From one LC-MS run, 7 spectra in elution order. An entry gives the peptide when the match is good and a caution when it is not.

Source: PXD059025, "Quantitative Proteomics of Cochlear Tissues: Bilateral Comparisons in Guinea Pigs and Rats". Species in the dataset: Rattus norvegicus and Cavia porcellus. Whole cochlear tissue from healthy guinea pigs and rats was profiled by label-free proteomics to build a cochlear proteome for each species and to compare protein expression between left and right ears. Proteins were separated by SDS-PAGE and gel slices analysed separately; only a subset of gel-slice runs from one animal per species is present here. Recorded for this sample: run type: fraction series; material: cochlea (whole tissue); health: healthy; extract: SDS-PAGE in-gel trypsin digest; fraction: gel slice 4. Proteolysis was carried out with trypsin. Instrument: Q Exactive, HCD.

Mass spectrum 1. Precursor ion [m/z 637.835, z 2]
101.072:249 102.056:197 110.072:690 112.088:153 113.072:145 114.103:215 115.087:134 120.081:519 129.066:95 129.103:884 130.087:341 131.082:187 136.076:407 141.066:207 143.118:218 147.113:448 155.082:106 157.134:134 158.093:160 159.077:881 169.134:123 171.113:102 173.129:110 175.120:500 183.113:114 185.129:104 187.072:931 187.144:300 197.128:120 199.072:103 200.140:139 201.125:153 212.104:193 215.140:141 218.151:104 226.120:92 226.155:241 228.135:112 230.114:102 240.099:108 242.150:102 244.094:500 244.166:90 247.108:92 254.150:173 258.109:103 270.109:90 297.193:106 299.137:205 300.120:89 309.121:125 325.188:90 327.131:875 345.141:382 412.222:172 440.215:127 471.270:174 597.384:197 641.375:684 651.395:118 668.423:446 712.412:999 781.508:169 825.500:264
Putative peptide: KGERGLP[+15.9949]GM[+15.9949]P[+15.9949]GK
Probability correct: 30%
Observed mass: 1273.655 Da
Annotation: 102.056 is imm. E; 112.088 is imm. R-NH3; 129.103 is y1-H2O; 130.087 is y1-NH3; 147.113 is y1; 471.270 is b4; 641.375 is b6

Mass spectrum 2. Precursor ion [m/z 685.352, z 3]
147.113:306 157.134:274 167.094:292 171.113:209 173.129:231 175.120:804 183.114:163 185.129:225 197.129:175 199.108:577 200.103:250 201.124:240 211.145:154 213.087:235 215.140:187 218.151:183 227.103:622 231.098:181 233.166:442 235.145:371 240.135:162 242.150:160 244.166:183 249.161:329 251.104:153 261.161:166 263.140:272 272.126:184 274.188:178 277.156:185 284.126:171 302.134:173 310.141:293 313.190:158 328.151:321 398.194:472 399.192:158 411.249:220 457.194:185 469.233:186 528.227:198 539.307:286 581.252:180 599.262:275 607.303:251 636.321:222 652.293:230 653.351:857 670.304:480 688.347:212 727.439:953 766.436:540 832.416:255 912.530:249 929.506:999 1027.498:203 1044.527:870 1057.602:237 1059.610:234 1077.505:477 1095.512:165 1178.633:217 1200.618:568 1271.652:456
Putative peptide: PETEAAALAGVDYLNQHVR
Probability correct: 99%
Elemental formula: C89H140N26O30
Taxon: Cavia porcellus
Observed mass: 2053.034 Da
Annotation: 157.134 is internal-AL-CO; 175.120 is y1; 185.129 is internal-AL; 199.108 is a2; 213.087 is internal-ET-H2O; 227.103 is b2; 231.098 is internal-ET; 242.150 is internal-LAG; 249.161 is internal-YL-CO; 272.126 is internal-EAA; 274.188 is y2; 277.156 is internal-YL; 284.126 is internal-TEA-H2O; 302.134 is internal-TEA; 310.141 is b3-H2O; 313.190 is internal-ALAG; 328.151 is b3; 411.249 is y3; 457.194 is b4; 528.227 is b5; 539.307 is y4; 581.252 is b6-H2O; 599.262 is b6; 636.321 is y11++; 652.293 is b7-H2O; 653.351 is y5; 670.304 is b7; 766.436 is y6; 929.506 is y7; 1027.498 is y8-NH3; 1044.527 is y8; 1200.618 is y10; 1271.652 is y11

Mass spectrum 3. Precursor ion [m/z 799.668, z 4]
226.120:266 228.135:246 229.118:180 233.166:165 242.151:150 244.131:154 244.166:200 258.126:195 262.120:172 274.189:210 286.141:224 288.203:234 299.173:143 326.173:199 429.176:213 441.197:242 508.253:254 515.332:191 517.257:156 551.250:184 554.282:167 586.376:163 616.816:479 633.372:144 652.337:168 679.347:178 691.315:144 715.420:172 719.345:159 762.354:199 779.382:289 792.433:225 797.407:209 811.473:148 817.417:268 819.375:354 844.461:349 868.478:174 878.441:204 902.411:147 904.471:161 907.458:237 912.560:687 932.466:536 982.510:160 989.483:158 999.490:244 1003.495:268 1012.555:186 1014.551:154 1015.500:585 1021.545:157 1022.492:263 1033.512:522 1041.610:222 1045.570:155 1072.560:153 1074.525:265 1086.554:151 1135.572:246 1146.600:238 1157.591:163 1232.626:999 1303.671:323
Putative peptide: GPAAAAHDAGITIFSVGVAWAPLDDLKDMASK
Probability correct: 90%
Elemental formula: C143H223N37O44S
Observed mass: 3194.643 Da
Annotation: 226.120 is b3; 228.135 is internal-GVA; 229.118 is internal-LD; 242.151 is internal-AGI; 244.131 is internal-KD; 258.126 is internal-AW; 326.173 is internal-PLD; 441.197 is internal-PLDD; 508.253 is b12-H2O++; 517.257 is b12++; 551.250 is y5; 554.282 is internal-PLDDL; 616.816 is y11++; 652.337 is y12++; 679.347 is y6; 691.315 is b8; 762.354 is b9; 792.433 is y7; 819.375 is b10; 904.471 is a11; 907.458 is y8; 932.466 is b11; 982.510 is b21++; 1015.500 is b12-H2O; 1022.492 is y9; 1033.512 is b12; 1135.572 is y10; 1146.600 is b13; 1232.626 is y11; 1303.671 is y12

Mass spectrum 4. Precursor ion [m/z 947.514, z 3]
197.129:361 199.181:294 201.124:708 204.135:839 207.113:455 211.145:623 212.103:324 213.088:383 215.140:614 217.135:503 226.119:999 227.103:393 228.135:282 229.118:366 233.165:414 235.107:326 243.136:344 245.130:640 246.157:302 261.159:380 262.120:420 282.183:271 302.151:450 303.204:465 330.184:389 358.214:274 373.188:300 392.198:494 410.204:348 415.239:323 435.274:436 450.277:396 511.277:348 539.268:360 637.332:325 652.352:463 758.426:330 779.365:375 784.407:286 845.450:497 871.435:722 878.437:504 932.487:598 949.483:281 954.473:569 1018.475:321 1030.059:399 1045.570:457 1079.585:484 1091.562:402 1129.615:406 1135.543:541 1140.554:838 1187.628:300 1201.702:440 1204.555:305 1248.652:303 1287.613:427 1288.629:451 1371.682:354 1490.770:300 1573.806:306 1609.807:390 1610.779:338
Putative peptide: LSFNKPFFFLIIDH[+57.0215]STDTPLFVGK
Probability correct: 20%
Next best: LSFNKPFFFLIIDHSTD[+57.0215]TPLFVGK 5%
These differ only in where the modification sits.
Observed mass: 2839.520 Da
Annotation for the leading candidate: 201.124 is b2; 204.135 is y2; 282.183 is y5++; 303.204 is y3; 330.184 is b3-H2O; 450.277 is y4

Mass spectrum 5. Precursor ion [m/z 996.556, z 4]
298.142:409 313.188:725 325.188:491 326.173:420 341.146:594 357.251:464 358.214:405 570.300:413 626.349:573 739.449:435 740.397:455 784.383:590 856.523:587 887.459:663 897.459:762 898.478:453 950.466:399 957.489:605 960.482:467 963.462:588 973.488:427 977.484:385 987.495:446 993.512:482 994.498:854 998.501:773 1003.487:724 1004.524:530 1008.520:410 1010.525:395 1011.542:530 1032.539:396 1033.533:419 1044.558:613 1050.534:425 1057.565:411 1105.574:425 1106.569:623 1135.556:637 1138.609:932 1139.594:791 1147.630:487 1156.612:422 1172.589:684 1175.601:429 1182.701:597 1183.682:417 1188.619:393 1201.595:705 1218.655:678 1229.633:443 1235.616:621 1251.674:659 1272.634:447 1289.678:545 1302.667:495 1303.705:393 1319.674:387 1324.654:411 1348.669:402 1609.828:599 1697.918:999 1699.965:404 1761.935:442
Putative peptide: SRWPQELLQLLGSVSPNSVKPEM[+15.9949]VAAYQGVLVELAR isolated at M+2
Probability correct: 35%
Next best: SRWPQELLQLLGSVSPNSVKP[+15.9949]EMVAAYQGVLVELAR isolated at M+2 15%
These differ only in where the modification sits.
Observed mass: 3982.195 Da (M+2 peak)
Annotation for the leading candidate: 626.349 is b10++; 784.383 is b6; 856.523 is y8; 897.459 is b7; 993.512 is b8-NH3; 1010.525 is b8; 1138.609 is b9; 1147.630 is y10; 1251.674 is b10; 1697.918 is b31++; 1761.935 is y16

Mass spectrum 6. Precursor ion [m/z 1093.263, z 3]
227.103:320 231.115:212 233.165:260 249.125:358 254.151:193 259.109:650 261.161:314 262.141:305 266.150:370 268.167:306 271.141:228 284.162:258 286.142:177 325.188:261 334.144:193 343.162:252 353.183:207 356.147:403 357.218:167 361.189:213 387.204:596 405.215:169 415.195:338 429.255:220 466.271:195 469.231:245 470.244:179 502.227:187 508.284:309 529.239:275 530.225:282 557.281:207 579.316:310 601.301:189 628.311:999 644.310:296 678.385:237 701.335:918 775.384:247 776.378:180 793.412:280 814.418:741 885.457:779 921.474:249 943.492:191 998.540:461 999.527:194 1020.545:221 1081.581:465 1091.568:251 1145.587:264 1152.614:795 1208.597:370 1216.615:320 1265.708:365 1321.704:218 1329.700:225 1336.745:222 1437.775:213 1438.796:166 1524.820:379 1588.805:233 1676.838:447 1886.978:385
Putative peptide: LAASATNSNIFISPVSISTALAM[+15.9949]LALGSSGHTR isolated at M+3
Probability correct: 90%
Elemental formula: C141H236N40O47S
Taxon: Cavia porcellus
Observed mass: 3276.767 Da (M+3 peak)
Annotation: 266.150 is internal-SPV-H2O; 284.162 is internal-SPV; 325.188 is b4-H2O; 357.218 is internal-TALA; 470.244 is y4; 557.281 is y5; 644.310 is y6; 701.335 is y7; 814.418 is y8; 885.457 is y9; 943.492 is b10; 998.540 is y10; 1081.581 is y11-CH4SO; 1145.587 is y11; 1152.614 is y12-CH4SO; 1216.615 is y12; 1265.708 is y13-CH4SO; 1329.700 is y13; 1336.745 is y14-CH4SO; 1524.820 is y16-CH4SO; 1588.805 is y16
Another precursor seems to contribute: EFGVNVFIVSVAKPIPEELGMVQDVAFVDK, charge 3, m/z 1092.91; its peaks: 262.141 is y2; 334.144 is b3; 579.316 is y5; 678.385 is y6; 793.412 is y7; 921.474 is y8; 1020.545 is y9; 1208.597 is y11

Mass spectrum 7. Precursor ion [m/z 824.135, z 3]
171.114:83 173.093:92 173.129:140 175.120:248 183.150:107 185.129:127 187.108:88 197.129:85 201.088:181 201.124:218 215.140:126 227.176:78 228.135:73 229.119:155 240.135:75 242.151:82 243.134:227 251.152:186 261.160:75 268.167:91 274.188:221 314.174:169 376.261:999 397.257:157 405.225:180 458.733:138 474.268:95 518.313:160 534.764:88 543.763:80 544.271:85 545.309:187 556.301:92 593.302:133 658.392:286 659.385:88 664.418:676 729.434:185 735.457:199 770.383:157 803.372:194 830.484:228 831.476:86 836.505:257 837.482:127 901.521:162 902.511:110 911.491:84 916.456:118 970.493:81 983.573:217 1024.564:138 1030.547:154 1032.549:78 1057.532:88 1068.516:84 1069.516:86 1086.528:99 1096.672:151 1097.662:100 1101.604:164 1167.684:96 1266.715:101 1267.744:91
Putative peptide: ASGQAQM[+15.9949]LLSTVVALFTAPGLHLK isolated at M+1
Probability correct: 90%
Elemental formula: C111H185N29O32S
Taxon: Cavia porcellus
Observed mass: 2469.383 Da (M+1 peak)
Annotation: 268.167 is internal-PGL; 397.257 is y3; 405.225 is internal-PGLH; 518.313 is internal-PGLHL; 664.418 is y6; 735.457 is y7; 803.372 is b8; 836.505 is y8; 916.456 is b9; 983.573 is y9; 1086.528 is b11-H2O; 1096.672 is y10; 1167.684 is y11